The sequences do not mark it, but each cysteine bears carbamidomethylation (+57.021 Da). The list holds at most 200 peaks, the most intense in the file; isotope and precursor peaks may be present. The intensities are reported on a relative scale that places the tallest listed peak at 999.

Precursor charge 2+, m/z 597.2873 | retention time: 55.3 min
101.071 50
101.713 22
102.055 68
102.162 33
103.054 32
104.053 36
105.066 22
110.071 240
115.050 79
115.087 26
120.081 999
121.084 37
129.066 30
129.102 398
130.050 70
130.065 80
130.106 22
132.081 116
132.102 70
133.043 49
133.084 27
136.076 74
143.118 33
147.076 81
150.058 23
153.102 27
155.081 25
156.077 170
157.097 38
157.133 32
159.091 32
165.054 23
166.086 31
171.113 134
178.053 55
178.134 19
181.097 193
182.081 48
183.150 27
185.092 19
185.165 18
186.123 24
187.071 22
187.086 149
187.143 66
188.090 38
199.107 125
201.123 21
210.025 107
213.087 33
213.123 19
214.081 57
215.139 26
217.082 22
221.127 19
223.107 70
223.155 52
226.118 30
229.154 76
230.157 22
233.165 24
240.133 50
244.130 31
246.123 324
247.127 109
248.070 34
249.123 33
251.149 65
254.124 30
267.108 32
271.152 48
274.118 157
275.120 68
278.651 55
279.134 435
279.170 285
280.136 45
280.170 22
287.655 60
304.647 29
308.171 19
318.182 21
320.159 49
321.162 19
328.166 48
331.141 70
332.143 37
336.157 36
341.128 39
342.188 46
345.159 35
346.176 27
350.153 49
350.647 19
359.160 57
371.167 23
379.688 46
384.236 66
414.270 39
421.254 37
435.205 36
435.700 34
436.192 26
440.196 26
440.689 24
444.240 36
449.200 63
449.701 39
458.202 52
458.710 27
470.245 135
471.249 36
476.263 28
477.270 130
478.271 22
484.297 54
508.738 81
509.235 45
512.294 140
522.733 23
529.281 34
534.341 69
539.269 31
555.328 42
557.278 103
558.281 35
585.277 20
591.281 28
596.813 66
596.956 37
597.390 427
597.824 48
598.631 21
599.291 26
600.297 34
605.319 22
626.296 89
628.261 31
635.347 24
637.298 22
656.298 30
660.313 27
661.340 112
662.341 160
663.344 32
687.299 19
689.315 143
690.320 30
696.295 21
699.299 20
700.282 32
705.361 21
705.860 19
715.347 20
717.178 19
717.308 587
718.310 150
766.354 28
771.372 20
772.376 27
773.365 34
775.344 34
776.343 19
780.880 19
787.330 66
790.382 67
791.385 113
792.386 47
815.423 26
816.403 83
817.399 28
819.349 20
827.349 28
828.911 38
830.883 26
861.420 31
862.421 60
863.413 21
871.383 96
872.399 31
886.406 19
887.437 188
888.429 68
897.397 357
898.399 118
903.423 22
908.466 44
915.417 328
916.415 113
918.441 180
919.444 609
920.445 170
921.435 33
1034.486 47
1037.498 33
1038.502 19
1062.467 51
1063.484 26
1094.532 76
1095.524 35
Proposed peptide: NRAQSCPTFL
Confidence: strong
PTMs: only the fixed ones
Theoretical neutral mass: 1192.5659 Da
Mass error: -4.9 ppm
Share of listed intensity explained: 30%
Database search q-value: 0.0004
Protein match: ATP synthase mitochondrial F1 complex assembly factor 1 (ATPAF1, Q5TC12)
Position in protein: 189-198
Taxon: Homo sapiens
Precursor neutral mass: 1192.560 Da
Order taken from the database: N1-R2, P7-T8
Assignments: y1+ (132.102); y2+ (279.170); y4+ (477.270); y5+ (637.298); b2+ (271.152); b3+ (342.188); b4+ (470.245); b5+ (557.278); b6+ (717.308); b6++ (359.160); b8+ (915.417); b2-NH3+ (254.124); b5-H2O+ (539.269); b6-H2O+ (699.299); b6-NH3+ (700.282); b6-H2O++ (350.153); b6-NH3++ (350.647); b8-H2O+ (897.397); b8-H2O++ (449.200); b9-H2O++ (522.733); a5+ (529.281); a6+ (689.315); internal PTF-H2O (328.166); internal PTF (346.176); imm(Q) (101.071); imm(F) (120.081); imm(C(cam)) (133.043); imm(F) M+1 (121.084); b8-H2O++ M+1 (449.701); b4+ M+1 (471.249); y4+ M+1 (478.271); b5+ M+1 (558.281); a6+ M+1 (690.320); b6+ M+1 (718.310); b8-H2O+ M+1 (898.399); b8+ M+1 (916.415)
Probable second peptide in the scan: SWGAEGQRPGF [z=2] - y1+ (166.086); y2+ (223.107); b2+ (274.118); y3+ (320.159); b3+ (331.141); y4+ (476.263); y6+ (661.340); y7+ (790.382); y8+ (861.420); b8+ (872.399); y9+ (918.441)

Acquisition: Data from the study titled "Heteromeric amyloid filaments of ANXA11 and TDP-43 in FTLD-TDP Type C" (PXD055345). organism=Homo sapiens. Recorded for this sample: material: prefrontal cortex, sarkosyl-insoluble filament extract; clinical group: FTLD-TDP type C; extract: sarkosyl-insoluble, chymotrypsin digest; fraction: 3. Enzyme: chymotrypsin. The measurements used Q Exactive Plus as the mass spectrometer and HCD for fragmentation.